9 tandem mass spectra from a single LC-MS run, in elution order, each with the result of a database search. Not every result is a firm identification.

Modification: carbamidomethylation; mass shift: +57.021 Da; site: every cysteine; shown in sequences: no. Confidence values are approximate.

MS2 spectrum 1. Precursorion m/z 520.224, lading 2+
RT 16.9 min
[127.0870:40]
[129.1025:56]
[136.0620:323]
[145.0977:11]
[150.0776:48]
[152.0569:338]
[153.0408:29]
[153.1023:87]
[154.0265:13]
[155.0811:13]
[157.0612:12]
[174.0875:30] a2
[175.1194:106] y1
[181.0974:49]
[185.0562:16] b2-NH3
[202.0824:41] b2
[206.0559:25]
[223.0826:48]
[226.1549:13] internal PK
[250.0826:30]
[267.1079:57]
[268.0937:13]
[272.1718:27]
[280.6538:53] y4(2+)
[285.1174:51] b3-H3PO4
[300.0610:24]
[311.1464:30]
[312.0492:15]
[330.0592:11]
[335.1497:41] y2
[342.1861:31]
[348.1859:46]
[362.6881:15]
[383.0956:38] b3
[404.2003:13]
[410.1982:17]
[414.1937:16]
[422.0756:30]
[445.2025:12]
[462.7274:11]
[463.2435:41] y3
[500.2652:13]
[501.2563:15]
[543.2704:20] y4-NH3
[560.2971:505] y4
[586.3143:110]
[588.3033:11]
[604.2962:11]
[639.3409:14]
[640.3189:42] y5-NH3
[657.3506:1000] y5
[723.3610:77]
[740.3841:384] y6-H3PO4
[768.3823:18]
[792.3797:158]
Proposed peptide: NST(+79.97)PPKCR
ID confidence: 0.99
Observed mass: 1038.433 Da; Stretches of unproven order: N1-S2

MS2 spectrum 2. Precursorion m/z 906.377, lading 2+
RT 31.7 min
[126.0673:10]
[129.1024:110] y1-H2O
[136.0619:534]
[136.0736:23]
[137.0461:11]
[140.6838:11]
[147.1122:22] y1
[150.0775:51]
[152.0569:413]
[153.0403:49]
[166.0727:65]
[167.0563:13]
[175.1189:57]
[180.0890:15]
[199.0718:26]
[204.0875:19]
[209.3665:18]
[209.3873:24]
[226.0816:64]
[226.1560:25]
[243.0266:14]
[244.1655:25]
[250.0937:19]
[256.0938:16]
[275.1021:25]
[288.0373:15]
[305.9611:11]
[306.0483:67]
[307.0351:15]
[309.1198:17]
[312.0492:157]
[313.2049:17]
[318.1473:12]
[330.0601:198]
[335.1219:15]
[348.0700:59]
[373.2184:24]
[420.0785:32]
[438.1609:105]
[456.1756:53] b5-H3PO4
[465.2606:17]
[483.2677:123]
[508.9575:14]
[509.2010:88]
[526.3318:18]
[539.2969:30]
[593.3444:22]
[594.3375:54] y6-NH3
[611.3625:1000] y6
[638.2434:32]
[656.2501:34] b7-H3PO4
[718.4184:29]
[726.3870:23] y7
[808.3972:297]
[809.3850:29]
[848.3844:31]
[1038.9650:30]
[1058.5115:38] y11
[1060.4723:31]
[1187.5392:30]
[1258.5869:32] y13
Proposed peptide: EAGS(+79.97)EAESSSADPGPGRK
ID confidence: 0.85
Observed mass: 1810.739 Da; Stretches of unproven order: E1-E5, A6-E7, S8-A11, P13-R17

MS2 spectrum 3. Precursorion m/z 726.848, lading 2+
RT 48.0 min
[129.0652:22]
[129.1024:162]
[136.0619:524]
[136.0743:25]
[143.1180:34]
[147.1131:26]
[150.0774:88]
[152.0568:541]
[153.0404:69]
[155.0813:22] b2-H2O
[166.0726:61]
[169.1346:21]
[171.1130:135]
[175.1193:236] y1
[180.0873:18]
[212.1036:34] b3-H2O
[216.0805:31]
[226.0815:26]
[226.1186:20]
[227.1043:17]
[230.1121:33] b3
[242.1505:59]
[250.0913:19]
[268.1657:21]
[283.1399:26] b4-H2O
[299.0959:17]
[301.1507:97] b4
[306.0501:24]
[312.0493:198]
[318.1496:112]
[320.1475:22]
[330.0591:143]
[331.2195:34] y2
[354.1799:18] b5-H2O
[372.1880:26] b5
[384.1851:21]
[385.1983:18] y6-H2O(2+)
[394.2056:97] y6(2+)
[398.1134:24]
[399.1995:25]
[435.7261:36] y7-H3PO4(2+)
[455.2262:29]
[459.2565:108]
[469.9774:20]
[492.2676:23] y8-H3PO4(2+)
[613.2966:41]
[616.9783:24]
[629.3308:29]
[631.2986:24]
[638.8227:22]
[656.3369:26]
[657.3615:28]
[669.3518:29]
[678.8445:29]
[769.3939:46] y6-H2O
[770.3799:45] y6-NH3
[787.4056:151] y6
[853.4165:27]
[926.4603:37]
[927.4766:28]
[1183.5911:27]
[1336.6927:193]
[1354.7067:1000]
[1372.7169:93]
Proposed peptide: ATGAALT(+79.97)PTEERR
ID confidence: 0.99
Observed mass: 1451.681 Da; Stretches of unproven order: A1-G3, L6-T7, P8-E11

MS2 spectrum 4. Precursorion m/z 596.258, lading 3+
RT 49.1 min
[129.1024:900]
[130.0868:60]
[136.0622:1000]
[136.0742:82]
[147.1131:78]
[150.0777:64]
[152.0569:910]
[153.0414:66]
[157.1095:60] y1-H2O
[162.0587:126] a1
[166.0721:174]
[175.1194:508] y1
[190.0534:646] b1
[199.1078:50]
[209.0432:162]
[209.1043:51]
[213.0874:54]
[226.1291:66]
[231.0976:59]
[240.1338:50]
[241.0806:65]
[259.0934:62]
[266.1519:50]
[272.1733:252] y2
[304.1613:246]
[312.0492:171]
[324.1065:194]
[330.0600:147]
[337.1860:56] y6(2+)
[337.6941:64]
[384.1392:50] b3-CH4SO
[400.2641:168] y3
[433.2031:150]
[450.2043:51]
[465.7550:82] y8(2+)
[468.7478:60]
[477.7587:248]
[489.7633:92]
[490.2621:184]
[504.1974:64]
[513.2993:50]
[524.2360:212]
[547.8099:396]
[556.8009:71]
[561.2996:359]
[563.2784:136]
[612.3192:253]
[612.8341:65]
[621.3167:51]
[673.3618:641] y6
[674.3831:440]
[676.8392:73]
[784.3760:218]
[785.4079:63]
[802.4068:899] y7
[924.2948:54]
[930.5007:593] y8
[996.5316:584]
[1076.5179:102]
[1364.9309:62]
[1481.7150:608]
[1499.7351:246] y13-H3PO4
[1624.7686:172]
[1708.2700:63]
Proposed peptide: (+42.01)-M(+15.99)EEES(+79.97)IKEGSEKPR
ID confidence: 0.99
Observed mass: 1785.752 Da; Stretches of unproven order: E2-I6, G9-E11

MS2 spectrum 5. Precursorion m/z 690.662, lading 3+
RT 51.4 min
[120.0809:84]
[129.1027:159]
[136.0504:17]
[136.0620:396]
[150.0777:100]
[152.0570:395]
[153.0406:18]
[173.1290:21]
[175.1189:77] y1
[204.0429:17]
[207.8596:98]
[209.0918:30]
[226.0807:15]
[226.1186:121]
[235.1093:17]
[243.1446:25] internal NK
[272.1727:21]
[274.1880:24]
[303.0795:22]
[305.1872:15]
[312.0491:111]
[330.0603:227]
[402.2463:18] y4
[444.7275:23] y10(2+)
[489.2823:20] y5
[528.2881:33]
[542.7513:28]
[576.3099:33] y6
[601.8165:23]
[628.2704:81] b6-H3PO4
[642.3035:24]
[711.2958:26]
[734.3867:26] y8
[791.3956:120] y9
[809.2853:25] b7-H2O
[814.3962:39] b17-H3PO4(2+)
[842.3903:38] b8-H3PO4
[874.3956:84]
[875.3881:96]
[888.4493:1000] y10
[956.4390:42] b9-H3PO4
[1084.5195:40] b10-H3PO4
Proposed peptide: RAS(+79.97)SEDTLNKPGSASSGVAR
ID confidence: 0.50
Runners-up: RASS(+79.97)EDTLNKPGSASSGVAR, 0.45
Too few site-determining ions to place the modification firmly.
Observed mass: 2068.964 Da

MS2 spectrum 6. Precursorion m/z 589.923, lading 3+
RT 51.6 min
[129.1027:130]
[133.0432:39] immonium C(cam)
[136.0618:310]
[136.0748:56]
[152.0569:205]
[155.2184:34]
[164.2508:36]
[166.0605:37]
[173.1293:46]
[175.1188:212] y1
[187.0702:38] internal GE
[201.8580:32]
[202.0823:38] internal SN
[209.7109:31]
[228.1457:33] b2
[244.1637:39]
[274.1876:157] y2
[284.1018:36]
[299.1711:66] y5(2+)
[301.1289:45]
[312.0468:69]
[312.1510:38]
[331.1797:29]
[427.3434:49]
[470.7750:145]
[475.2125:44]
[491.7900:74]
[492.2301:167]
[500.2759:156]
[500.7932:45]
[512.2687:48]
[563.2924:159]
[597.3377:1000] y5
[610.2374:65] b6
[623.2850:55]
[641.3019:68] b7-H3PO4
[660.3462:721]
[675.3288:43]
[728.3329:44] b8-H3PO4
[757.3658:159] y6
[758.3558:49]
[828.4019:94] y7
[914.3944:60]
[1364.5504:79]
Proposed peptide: RASS(+79.97)AGESNACPPEVR
ID confidence: 0.50
Runners-up: RAS(+79.97)SAGESNACPPEVR, 0.45
Too few site-determining ions to place the modification firmly.
Observed mass: 1766.747 Da

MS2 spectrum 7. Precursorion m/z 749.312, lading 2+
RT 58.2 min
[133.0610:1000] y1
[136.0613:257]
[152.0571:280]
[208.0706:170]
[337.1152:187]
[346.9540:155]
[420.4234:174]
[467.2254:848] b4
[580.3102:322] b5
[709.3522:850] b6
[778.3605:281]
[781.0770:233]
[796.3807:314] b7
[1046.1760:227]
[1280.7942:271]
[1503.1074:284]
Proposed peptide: ISHELESS(+79.97)SSEVN
ID confidence: 0.30
Runners-up: ISHELESSSS(+79.97)EVN, 0.30; ISHELESSS(+79.97)SEVN, 0.25
Too few site-determining ions to place the modification firmly.
Observed mass: 1496.609 Da

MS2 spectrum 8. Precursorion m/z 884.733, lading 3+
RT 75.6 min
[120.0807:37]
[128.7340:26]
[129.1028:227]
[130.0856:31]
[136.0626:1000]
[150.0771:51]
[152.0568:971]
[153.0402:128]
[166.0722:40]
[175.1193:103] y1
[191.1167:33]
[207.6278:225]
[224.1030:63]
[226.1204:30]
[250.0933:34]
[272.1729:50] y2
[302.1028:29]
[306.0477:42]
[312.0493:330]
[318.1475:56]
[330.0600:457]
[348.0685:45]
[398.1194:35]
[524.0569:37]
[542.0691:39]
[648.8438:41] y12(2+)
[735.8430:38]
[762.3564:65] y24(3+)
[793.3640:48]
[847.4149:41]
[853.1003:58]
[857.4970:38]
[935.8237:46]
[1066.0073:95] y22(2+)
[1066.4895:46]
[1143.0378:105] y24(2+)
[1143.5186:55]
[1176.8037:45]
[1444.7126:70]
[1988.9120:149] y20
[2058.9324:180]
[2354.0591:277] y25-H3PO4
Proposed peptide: SLS(+79.97)PGAASSSSGDGDGKEGLEEPKGPR
ID confidence: 0.45
Runners-up: S(+79.97)LSPGAASSSSGDGDGKEGLEEPKGPR, 0.40
Too few site-determining ions to place the modification firmly.
Observed mass: 2651.177 Da

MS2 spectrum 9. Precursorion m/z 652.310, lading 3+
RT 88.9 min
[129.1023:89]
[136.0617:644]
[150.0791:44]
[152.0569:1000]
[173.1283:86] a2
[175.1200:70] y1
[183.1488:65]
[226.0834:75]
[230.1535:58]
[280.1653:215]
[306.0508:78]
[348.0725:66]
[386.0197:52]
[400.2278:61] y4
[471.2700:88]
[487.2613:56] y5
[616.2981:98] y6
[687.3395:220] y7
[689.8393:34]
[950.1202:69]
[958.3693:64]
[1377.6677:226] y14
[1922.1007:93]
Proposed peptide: SLS(+79.97)PLSGTTDTKAESPAGR
ID confidence: 0.65
Runners-up: S(+79.97)LSPLSGTTDTKAESPAGR, 0.15
Too few site-determining ions to place the modification firmly.
Observed mass: 1953.908 Da

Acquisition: Derived from Mus musculus. The study asks which substrates the alternative p38 kinases p38γ and p38δ phosphorylate in LPS-stimulated macrophages, using mice expressing kinase-inactive p38γ and lacking p38δ (KIKO), double knockout mice and wild type. Peritoneal macrophages, unstimulated or LPS-stimulated, were compared by phosphoproteomics in triplicate. Enzyme used for proteolysis: trypsin. Note that the instrument was Q Exactive HF.